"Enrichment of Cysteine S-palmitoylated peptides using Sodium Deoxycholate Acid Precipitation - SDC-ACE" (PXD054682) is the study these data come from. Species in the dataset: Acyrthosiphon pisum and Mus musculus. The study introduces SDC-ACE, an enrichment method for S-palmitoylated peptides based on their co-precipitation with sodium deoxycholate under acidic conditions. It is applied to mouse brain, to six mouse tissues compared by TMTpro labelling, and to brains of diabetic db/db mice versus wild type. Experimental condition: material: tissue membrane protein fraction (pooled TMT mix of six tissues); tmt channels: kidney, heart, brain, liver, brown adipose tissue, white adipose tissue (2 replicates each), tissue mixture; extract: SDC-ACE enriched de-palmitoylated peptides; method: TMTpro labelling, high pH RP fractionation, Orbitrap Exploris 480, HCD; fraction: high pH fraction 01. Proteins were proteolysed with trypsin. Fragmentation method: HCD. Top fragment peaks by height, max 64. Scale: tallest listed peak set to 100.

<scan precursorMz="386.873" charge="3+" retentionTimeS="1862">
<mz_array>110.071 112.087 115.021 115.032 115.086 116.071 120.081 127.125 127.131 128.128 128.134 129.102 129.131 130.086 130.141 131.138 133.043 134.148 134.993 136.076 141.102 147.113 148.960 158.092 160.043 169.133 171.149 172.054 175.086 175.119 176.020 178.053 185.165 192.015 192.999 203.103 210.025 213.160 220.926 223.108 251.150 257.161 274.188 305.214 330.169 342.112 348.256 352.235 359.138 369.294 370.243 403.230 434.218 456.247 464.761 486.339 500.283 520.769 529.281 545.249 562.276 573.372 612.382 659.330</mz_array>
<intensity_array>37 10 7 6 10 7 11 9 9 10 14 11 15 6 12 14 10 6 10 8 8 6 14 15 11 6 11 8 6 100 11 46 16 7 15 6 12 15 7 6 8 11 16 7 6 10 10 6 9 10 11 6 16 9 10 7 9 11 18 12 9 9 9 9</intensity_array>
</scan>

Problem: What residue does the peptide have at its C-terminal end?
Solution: Arginine, R.

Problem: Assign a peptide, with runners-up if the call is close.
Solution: TERLPQC[Carbamidomethyl]VR (confident)

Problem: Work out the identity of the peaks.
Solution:
y(1) 175.119
y(8)++ 529.281
y(3) 434.218
y(2) 274.188
y(1)-NH3 158.092
y(4)-NH3 545.249
y(8)-NH3++ 520.769
y(2)-NH3 257.161
immonium C(cam) 133.043
immonium R-NH3 112.087
y(7)++ 464.761
y(4) 562.276
y(5) 659.330
b(4) 500.283
y(7)-NH3++ 456.247
a(2) 203.103
y(5)++ 330.169

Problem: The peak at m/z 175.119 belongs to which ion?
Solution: mz=175.119; ion=y(1); description=the last residue (R), charge 1+